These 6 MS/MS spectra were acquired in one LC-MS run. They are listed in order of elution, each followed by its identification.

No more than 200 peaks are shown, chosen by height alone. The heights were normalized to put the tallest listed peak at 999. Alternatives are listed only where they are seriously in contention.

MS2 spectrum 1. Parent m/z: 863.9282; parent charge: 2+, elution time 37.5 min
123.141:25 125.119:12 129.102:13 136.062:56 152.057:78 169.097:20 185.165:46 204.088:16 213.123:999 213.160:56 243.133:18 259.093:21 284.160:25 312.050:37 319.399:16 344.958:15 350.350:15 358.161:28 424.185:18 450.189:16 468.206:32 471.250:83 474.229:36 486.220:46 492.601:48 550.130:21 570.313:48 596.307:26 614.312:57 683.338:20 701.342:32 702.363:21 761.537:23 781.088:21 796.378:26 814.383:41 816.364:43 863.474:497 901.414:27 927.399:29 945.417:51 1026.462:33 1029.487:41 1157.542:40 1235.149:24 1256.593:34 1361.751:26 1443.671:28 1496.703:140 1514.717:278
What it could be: {"VIEEVEDSKPDTTAPP": 0.90}
Elemental formula: C74H119N17O30; Monoisotopic mass: 1725.8309 Da; Share of listed intensity explained: 58%; Bond coverage: 7 of 15; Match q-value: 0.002; Measured neutral mass: 1725.842 Da
Assignments:
213.123 → y2
284.160 → y3
1256.593 → y12
213.160 → b2
471.250 → b4
570.313 → b5
814.383 → b7
901.414 → b8
1443.671 → b13
1514.717 → b14
796.378 → b7-H2O
1496.703 → b14-H2O
185.165 → a2
169.097 → int(AP)
243.133 → int(IE)
259.093 → int(EE)
358.161 → int(EEV)
486.220 → int(PDTTA)

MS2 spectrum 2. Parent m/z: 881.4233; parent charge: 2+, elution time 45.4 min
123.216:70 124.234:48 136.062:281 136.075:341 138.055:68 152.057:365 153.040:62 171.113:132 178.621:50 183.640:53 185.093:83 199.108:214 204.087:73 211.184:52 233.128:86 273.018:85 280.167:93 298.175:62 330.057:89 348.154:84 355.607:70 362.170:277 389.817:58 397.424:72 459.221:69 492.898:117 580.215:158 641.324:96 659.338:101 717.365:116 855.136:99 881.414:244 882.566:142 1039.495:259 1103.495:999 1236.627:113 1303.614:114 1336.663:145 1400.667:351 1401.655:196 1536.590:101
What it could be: {"TPYPSLPAQQVHNYM(ox)": 0.90}
Elemental formula: C79H116N20O24S; Monoisotopic mass: 1760.8192 Da; Share of listed intensity explained: 63%; Bond coverage: 6 of 14; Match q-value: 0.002; Measured neutral mass: 1760.832 Da
Assignments:
580.215 → y4
1103.495 → y9
1303.614 → y11
1400.667 → y12
199.108 → b2
362.170 → b3
459.221 → b4
659.338 → b6
717.365 → b13^2
1039.495 → y9-CH4SO
1336.663 → y12-CH4SO
641.324 → b6-H2O
171.113 → a2
881.414 → parent^2
185.093 → int(PS)
280.167 → int(PSL-H2O)
298.175 → int(PSL)
348.154 → int(YPS)
136.075 → imm(Y)

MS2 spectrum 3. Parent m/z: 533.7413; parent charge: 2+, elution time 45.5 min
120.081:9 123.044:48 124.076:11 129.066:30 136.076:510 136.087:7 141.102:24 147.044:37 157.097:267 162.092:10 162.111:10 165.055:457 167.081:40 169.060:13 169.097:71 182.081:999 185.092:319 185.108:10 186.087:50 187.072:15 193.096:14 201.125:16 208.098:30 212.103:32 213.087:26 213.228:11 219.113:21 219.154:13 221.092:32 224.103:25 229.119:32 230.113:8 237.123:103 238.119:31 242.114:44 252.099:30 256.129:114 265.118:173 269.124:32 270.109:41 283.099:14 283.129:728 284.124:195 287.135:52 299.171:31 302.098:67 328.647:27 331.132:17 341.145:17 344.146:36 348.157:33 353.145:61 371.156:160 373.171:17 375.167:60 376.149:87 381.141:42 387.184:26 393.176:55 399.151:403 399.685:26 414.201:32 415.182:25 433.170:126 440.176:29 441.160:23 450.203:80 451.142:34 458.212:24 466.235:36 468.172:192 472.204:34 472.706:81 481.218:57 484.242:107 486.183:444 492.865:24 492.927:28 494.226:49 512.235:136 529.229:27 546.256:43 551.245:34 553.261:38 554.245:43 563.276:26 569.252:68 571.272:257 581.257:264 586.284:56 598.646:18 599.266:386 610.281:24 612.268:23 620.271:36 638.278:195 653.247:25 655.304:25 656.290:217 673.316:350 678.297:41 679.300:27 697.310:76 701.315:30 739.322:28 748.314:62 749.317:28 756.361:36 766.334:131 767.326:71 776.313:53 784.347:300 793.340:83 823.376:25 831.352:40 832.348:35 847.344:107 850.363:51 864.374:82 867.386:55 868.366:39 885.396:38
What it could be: {"SPADDLGQTY": 0.99}
Elemental formula: C45H67N11O19; Monoisotopic mass: 1065.4615 Da; Share of listed intensity explained: 69%; Bond coverage: 8 of 9; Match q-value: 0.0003; Measured neutral mass: 1065.468 Da
Assignments:
182.081 → y1
283.129 → y2
185.092 → b2
256.129 → b3
371.156 → b4
486.183 → b5
599.266 → b6
656.290 → b7
784.347 → b8
885.396 → b9
265.118 → y2-H2O
393.176 → y3-H2O
450.203 → y4-H2O
563.276 → y5-H2O
793.340 → y7-H2O
864.374 → y8-H2O
167.081 → b2-H2O
238.119 → b3-H2O
353.145 → b4-H2O
468.172 → b5-H2O
581.257 → b6-H2O
638.278 → b7-H2O
766.334 → b8-H2O
767.326 → b8-NH3
867.386 → b9-H2O
868.366 → b9-NH3
157.097 → a2
571.272 → a6
141.102 → int(PA-CO)
169.097 → int(PA)
186.087 → int(GQ)
187.072 → int(AD)
201.125 → int(DL-CO)
212.103 → int(QT-H2O)
229.119 → int(DL)
230.113 → int(QT)
269.124 → int(GQT-H2O)
284.124 → int(PAD)
287.135 → int(GQT)
299.171 → int(LGQ)
302.098 → int(ADD)
344.146 → int(DDL)
399.151 → int(PADD)
414.201 → int(DLGQ)
415.182 → int(ADDL)
512.235 → int(PADDL)
569.252 → int(PADDLG)
136.076 → imm(Y)

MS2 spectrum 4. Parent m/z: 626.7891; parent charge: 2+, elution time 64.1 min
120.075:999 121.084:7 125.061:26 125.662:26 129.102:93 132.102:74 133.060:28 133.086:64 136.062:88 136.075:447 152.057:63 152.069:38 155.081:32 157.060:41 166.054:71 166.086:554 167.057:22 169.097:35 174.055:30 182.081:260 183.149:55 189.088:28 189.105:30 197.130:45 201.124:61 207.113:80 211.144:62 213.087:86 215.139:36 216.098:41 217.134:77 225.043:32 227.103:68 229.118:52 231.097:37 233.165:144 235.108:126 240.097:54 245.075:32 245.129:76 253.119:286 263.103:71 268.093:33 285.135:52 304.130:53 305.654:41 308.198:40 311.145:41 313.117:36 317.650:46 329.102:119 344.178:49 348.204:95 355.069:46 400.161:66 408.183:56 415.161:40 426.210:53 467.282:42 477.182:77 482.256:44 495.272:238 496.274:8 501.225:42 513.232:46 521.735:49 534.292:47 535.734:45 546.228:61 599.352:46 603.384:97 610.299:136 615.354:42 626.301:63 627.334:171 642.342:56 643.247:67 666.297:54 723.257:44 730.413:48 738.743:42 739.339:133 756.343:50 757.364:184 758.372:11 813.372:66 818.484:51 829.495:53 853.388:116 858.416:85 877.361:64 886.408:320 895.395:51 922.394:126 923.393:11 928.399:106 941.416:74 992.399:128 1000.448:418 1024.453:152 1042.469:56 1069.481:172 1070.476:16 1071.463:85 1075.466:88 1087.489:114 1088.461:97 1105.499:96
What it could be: {"FPLHFDENSF": 0.99}
Elemental formula: C60H77N13O17; Monoisotopic mass: 1251.5560 Da; Share of listed intensity explained: 35%; Bond coverage: 8 of 9; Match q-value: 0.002; Measured neutral mass: 1251.564 Da
Assignments:
166.086 → y1
253.119 → y2
1105.499 → y9
245.129 → b2
495.272 → b4
642.342 → b5
757.364 → b6
886.408 → b7
1000.448 → b8
1087.489 → b9
235.108 → y2-H2O
877.361 → y7-H2O
1088.461 → y9-NH3
1069.481 → b9-H2O
535.734 → b9-NH3^2
217.134 → a2
858.416 → a7
348.204 → int(PLH)
400.161 → int(HFD)
610.299 → int(PLHFD)
739.339 → int(PLHFDE)
496.274 → b4 iso1
758.372 → b6 iso1
1070.476 → b9-H2O iso1

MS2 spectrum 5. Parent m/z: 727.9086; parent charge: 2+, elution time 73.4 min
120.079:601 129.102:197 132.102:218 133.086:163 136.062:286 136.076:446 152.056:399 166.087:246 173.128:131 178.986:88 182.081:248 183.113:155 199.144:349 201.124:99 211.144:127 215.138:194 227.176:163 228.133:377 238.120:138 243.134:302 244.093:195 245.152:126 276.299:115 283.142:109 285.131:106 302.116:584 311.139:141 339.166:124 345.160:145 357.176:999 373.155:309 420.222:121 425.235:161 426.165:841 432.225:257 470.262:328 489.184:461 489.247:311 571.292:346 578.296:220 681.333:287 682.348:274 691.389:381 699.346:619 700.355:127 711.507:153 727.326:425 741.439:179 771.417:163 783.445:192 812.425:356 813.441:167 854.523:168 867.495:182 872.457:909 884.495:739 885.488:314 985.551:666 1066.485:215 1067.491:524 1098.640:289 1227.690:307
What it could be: {"INELIGNLVGHLY": 0.99}
Elemental formula: C67H107N17O19; Monoisotopic mass: 1453.7929 Da; Share of listed intensity explained: 29%; Bond coverage: 8 of 12; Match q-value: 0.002; Measured neutral mass: 1453.803 Da
Assignments:
182.081 → y1
432.225 → y3
489.247 → y4
872.457 → y8
985.551 → y9
1098.640 → y10
1227.690 → y11
228.133 → b2
357.176 → b3
470.262 → b4
867.495 → b8
339.166 → b3-H2O
136.076 → imm(Y)

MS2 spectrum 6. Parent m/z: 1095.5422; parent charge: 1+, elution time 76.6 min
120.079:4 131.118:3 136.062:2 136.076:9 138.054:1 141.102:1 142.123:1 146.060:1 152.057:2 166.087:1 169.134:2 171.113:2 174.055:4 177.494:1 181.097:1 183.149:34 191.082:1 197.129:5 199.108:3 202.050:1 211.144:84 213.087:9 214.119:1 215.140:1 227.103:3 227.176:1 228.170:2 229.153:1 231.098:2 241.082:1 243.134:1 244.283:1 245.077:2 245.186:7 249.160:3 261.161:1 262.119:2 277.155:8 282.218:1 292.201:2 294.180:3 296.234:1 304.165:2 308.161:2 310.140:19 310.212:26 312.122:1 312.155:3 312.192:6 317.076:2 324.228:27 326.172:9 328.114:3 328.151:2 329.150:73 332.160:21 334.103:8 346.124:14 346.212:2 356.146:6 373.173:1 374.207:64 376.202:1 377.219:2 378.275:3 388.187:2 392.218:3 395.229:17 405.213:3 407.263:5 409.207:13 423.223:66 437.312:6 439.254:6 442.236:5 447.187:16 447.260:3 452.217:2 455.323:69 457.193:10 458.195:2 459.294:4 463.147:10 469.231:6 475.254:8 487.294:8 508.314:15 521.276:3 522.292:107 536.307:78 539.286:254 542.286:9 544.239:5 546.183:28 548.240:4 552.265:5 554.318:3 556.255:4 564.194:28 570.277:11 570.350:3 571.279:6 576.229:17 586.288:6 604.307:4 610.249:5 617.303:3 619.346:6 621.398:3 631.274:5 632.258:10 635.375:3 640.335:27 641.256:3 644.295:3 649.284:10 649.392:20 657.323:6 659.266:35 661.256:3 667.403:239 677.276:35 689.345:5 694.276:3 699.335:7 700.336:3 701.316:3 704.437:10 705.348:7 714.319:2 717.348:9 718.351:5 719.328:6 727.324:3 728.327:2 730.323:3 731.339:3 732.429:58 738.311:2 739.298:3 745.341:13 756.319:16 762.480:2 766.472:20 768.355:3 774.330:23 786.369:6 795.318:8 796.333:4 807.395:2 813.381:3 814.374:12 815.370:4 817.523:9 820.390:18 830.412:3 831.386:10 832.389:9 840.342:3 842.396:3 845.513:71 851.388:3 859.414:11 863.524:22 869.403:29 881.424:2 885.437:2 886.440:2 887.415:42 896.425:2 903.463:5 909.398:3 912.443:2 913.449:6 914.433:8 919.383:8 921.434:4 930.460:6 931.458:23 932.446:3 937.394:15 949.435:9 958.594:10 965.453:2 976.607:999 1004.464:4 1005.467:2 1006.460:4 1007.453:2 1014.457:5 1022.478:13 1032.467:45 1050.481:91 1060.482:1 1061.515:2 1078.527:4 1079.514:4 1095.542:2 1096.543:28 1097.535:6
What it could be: {"TPEELFNVF": 0.90}
Elemental formula: C52H74N10O16; Monoisotopic mass: 1094.5284 Da; Share of listed intensity explained: 3%; Bond coverage: 7 of 8; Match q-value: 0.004; Measured neutral mass: 1094.535 Da
Assignments:
166.087 → y1
199.108 → b2
328.151 → b3
457.193 → b4
570.277 → b5
717.348 → b6
831.386 → b7
930.460 → b8
552.265 → b5-H2O
699.335 → b6-H2O
813.381 → b7-H2O
814.374 → b7-NH3
912.443 → b8-H2O
171.113 → a2
1078.527 → parent-NH3
1095.542 → parent
120.079 → imm(F)
458.195 → b4 iso1
571.279 → b5 iso1
700.336 → b6-H2O iso1
718.351 → b6 iso1
815.370 → b7-NH3 iso1
832.389 → b7 iso1

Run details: Source organism: Homo sapiens. Sample details: strain: C1R.B*35:01; material: B-lymphoblastoid cells; genotype: transfected with HLA-B*35:01; treatment: uninfected; extract: HLA class I peptides immunopurified with W6/32 antibody; fraction: pool 1. The peptides were not produced by a protease digestion step. The peptides were measured on Q Exactive.